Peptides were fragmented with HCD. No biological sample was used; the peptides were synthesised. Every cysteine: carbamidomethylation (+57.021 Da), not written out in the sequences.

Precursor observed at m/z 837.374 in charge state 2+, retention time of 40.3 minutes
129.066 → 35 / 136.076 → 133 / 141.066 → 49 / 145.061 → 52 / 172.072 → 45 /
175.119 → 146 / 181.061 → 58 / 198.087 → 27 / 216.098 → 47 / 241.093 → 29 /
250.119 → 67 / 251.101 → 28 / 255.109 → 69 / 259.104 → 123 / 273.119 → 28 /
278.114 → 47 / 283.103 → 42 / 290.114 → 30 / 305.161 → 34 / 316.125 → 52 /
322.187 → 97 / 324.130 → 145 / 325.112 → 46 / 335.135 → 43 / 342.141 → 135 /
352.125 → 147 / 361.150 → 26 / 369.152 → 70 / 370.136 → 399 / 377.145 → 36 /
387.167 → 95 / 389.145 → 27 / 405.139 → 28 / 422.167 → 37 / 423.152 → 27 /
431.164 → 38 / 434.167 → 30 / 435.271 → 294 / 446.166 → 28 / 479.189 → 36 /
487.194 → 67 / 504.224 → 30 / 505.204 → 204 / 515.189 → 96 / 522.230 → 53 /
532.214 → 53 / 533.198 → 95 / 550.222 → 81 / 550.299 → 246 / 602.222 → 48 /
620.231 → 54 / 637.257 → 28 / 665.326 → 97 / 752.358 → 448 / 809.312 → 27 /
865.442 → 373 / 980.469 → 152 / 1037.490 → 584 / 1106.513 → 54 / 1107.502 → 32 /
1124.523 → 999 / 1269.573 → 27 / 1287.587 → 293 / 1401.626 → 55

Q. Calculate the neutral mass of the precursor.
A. It is 1672.733 Da, since (m/z − 1.00728) × 2 gives that value.

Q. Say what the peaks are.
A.
175.119,y1
322.187,y2
435.271,y3
550.299,y4
665.326,y5
752.358,y6
865.442,y7
980.469,y8
1037.490,y9
1124.523,y10
1287.587,y11
1401.626,y12
129.066,b2
216.098,b3
273.119,b4
387.167,b5
550.222,b6
637.257,b7
809.312,b9
305.161,y2-NH3
1106.513,y10-H2O
1107.502,y10-NH3
1269.573,y11-H2O
198.087,b3-H2O
255.109,b4-H2O
369.152,b5-H2O
370.136,b5-NH3
532.214,b6-H2O
533.198,b6-NH3
620.231,b7-NH3
522.230,a6
145.061,int(GS)
172.072,int(GN)
241.093,int(SGN-H2O)
250.119,int(NY-CO)
251.101,int(YS)
259.104,int(SGN)
278.114,int(NY)
316.125,int(GSGN)
335.135,int(GNY)
422.167,int(SGNY)
423.152,int(YSGD)
136.076,Imm-Y

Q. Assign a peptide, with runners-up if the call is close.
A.
1) AGSGNYSGDISDDLFR [almost certain]

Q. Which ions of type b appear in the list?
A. b2, b3, b4, b5, b6, b7 and b9.

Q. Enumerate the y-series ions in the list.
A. y1, y2, y3, y4, y5, y6, y7, y8, y9, y10, y11 and y12.

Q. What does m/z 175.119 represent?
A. The ion observed at m/z 175.119 is y1. It represents the last residue (R), charge 1+.